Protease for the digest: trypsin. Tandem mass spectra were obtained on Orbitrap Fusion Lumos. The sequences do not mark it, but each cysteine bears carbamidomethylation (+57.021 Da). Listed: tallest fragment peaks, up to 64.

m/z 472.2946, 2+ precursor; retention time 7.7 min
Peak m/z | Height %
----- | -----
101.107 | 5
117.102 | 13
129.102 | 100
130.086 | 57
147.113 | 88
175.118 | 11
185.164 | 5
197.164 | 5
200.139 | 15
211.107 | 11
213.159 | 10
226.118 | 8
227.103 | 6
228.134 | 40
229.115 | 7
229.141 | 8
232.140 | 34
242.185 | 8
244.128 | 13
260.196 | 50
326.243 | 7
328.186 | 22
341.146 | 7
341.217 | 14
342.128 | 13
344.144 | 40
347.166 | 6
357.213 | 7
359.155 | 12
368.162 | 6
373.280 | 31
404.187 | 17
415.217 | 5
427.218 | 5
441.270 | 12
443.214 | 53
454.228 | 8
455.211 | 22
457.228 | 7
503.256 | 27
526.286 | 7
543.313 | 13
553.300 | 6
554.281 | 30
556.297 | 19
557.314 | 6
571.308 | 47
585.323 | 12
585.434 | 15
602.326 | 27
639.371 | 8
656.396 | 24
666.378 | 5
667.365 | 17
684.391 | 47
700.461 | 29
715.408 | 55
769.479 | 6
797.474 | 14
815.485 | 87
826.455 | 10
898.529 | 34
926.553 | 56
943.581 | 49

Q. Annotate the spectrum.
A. 147.113 = y1 +K | 260.196 = y2 +L | 373.280 = y3 +L | 585.434 = y5 +LV | 700.461 = y6 +D | 815.485 = y7 +D | 244.128 = b2 +KD | 359.155 = b3 +D | 571.308 = b5 +LV | 684.391 = b6 +L | 797.474 = b7 +L | 129.102 = y1-H2O | 130.086 = y1-NH3 | 242.185 = y2-H2O | 226.118 = b2-H2O | 227.103 = b2-NH3 | 341.146 = b3-H2O | 342.128 = b3-NH3 | 454.228 = b4-H2O | 455.211 = b4-NH3 | 553.300 = b5-H2O | 554.281 = b5-NH3 | 666.378 = b6-H2O | 667.365 = b6-NH3 | 101.107 = a1 | 543.313 = a5 | 656.396 = a6 | 769.479 = a7 | 943.581 = precursor | 185.164 = int(LV-CO) | 213.159 = int(LV) | 326.243 = int(LVL) | 328.186 = int(DLV) | 344.144 = int(DDL) | 441.270 = int(DLVL) | 443.214 = int(DDLV)

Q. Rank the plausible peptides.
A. KDDLVLLK (99%)

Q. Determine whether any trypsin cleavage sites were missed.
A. 1 skipped, after K1.